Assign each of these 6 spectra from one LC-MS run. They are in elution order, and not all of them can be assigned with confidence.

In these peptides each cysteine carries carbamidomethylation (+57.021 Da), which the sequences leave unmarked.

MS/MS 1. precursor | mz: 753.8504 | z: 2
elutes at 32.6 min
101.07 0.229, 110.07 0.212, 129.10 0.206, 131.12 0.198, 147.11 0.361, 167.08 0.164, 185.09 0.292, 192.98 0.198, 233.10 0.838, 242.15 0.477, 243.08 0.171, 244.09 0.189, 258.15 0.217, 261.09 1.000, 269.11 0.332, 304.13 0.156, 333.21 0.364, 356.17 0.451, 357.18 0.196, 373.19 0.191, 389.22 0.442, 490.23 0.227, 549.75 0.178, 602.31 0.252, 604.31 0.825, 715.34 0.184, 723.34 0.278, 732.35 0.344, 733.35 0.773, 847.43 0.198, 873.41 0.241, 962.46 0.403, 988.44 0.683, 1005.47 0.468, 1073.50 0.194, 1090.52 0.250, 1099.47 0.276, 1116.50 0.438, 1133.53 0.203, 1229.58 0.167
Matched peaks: b_2 261.09, a_2 233.10, y_5 604.31, y_6 733.35, y_8-NH3 988.44, int LQ 242.15, y_8 1005.47, b_3-H2O 356.17, y_3 389.22, y_9-NH3 1116.50, y_1 147.11, y_7-NH3 873.41, imm(Q) 101.07, y_2-NH3 258.15, y_1-H2O 129.10, y_9 1133.53, int LQD 357.18, int MLQ 373.19, int QD 244.09, y_6-H2O 715.34, b_2-H2O 243.08, y_10-NH3 1229.58
Peptide candidates:
1. EMLQDR(cit)ESQNQK (confidence 0.99)
Chemical formula: C59H99N19O25S
Matched intensity: 66%
Organism: Homo sapiens

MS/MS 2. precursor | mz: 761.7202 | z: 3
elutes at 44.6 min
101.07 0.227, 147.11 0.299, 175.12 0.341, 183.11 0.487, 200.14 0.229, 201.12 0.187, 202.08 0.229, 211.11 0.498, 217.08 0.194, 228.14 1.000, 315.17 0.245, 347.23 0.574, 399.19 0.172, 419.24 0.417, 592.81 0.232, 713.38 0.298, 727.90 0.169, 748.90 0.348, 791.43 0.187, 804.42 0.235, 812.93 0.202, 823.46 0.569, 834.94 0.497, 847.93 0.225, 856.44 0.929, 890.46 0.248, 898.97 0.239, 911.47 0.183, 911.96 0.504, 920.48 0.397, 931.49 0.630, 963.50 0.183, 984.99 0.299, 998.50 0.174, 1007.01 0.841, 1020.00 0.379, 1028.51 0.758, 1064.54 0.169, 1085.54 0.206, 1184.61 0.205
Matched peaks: b_2 228.14, y_15++ 856.44, y_18++ 1028.51, y_3 347.23, y_16-NH3++ 911.96, b_2-NH3 211.11, int SL-H2O 183.11, y_16++ 920.48, y_18-NH3++ 1020.00, y_13++ 748.90, y_1 147.11, y_17++ 984.99, y_12++ 713.38, b_3 315.17, y_14-NH3++ 804.42, y_10++ 592.81, int NS 202.08, a_2 200.14, imm(Q) 101.07, y_15-NH3++ 847.93, y_19++ 1085.54, y_10 1184.61, y_14++ 812.93, int SE 217.08, int SL 201.12, y_16-H2O++ 911.47
Peptide candidates:
1. LNSEQSQALQHQ(deam)QETGRSLK (confidence 0.50)
2. LNSEQSQALQHQQ(deam)ETGRSLK (confidence 0.45)
Organism: Homo sapiens

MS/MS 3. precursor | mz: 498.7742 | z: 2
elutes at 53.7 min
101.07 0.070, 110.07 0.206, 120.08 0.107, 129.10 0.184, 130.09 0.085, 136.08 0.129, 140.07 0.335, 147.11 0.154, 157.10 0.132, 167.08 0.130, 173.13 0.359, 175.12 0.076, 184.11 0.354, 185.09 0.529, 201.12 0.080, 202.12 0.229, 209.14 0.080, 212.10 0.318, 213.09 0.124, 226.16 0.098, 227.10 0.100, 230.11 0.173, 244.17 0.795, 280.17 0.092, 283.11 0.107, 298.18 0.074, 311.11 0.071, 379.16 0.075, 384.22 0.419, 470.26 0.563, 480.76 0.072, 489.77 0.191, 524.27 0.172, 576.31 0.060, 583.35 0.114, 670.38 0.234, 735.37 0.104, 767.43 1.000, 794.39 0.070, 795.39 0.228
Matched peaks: y_7 767.43, y_2 244.17, y_4 470.26, int PS 185.09, y_7++ 384.22, int SL-CO 173.13, b_2-H2O 212.10, y_6 670.38, a_2 202.12, p-H2O++ 489.77, y_1-H2O 129.10, b_2 230.11, int PSLPE 524.27, y_1 147.11, int PS-CO 157.10, int PS-H2O 167.08, b_2-NH3 213.09, y_5 583.35, b_7-H2O 735.37, int PE 227.10, y_2-H2O 226.16, int PSL-H2O 280.17, y_1-NH3 130.09, int SL 201.12, int PSL 298.18, a_1 101.07
Peptide candidates:
1. QTPSLPEPK (confidence 0.99)
Chemical formula: C44H73N11O15
Matched intensity: 77%
Organism: Homo sapiens

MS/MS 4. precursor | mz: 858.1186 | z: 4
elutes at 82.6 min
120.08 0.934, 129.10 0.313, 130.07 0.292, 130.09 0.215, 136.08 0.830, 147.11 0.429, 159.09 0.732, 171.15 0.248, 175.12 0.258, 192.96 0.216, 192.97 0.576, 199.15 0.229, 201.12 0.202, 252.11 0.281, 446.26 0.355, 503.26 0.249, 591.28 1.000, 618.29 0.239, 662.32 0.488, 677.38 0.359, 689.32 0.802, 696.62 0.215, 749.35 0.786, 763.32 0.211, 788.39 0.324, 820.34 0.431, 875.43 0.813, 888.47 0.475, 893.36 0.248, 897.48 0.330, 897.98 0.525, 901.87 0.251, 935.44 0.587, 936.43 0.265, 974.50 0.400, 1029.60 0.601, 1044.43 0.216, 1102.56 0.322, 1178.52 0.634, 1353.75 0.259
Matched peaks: y_5 591.28, imm(F) 120.08, imm(Y) 136.08, y_7 749.35, imm(W) 159.09, y_11 1178.52, y_8 935.44, y_6 662.32, b_14++ 820.34, y_1 147.11, y_1-H2O 129.10, b_2 252.11, b_15++ 901.87, b_15-NH3++ 893.36, b_18-NH3++ 1044.43, y_1-NH3 130.09, b_13++ 763.32
Peptide candidates:
1. NHMEN(deam)GGDHRYVNNYTNSFGGEWSAPDTMK (confidence 0.75)
2. NHMENGGDHRYVN(deam)NYTNSFGGEWSAPDTMK (confidence 0.15)
Organism: Homo sapiens

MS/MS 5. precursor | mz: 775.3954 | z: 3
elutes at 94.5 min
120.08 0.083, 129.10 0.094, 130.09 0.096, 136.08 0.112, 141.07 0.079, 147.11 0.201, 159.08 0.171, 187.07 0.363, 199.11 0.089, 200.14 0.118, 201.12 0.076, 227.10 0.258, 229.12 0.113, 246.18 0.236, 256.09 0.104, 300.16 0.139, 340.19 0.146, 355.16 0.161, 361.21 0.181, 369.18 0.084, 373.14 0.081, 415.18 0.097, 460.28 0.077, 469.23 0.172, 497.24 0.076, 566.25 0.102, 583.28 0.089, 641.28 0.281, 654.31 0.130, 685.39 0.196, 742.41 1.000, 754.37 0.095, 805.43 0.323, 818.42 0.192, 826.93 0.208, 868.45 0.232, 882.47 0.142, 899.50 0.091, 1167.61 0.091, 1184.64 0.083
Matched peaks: y_7 742.41, b_2 187.07, int PELEGD 641.28, int PE 227.10, y_2 246.18, y_15++ 826.93, y_1 147.11, y_6 685.39, y_15-NH3++ 818.42, y_3 361.21, int PELE 469.23, a_2 159.08, int PEL 340.19, y_8-NH3 882.47, b_3 300.16, b_7-H2O 654.31, int ID 229.12, b_4 415.18, y_1-NH3 130.09, y_1-H2O 129.10, y_8 899.50, y_11-NH3 1167.61, int PE-CO 199.11, y_11 1184.64, y_4 460.28, int ID-CO 201.12
Peptide candidates:
1. GEIDASVPELEGDLR(cit)GPQVDVK (confidence 0.95)
Chemical formula: C99H162N26O38
Matched intensity: 74%
Organism: Homo sapiens

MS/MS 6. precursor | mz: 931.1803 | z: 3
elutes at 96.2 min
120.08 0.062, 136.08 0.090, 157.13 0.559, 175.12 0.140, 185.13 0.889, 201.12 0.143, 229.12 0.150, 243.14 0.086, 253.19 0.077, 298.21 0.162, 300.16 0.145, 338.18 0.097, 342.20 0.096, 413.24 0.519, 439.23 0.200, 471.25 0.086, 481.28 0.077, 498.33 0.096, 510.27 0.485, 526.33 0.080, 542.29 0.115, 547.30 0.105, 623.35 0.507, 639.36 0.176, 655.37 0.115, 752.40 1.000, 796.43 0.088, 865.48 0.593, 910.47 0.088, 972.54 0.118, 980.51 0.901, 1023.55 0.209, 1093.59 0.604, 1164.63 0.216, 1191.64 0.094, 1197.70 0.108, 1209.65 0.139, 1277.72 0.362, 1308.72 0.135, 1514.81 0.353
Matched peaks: y_6 752.40, y_8 980.51, int LA 185.13, y_9 1093.59, y_7 865.48, int LA-CO 157.13, int LALD 413.24, y_5 623.35, y_4 510.27, y_11 1277.72, b_12 1514.81, y_10 1164.63, y_3 439.23, y_11++ 639.36, int LAL 298.21, int LD 229.12, int ALD 300.16, int LD-CO 201.12, y_1 175.12, y_9++ 547.30, y_2 338.18, int LDI 342.20, imm(Y) 136.08, int LDIE 471.25, int EL 243.14
Peptide candidates:
1. (pyro)-QLRKYQELMNVKLALDIEIATYR (confidence 0.99)
Chemical formula: C126H207N33O36S
Matched intensity: 84%
Organism: Homo sapiens

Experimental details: Taxon: Homo sapiens. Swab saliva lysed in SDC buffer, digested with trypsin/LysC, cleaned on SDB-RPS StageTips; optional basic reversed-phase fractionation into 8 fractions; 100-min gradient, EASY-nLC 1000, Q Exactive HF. Conditions of this sample: material: saliva; clinical group: healthy. Enzyme used for proteolysis: trypsin. These are HCD spectra.